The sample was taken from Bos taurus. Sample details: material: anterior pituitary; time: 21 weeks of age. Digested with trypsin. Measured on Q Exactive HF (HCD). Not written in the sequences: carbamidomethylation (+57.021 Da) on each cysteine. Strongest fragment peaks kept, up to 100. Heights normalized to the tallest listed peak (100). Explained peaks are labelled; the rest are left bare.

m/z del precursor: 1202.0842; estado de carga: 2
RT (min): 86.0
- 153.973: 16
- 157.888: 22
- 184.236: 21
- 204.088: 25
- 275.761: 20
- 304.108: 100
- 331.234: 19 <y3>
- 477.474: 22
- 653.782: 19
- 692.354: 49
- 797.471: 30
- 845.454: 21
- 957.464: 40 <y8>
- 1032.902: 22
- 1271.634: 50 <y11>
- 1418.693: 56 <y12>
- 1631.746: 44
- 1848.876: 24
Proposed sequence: VNAEGSVDNVFSQVCTHLDALK
Est. probability: 60%
Neutral mass: 2402.154 Da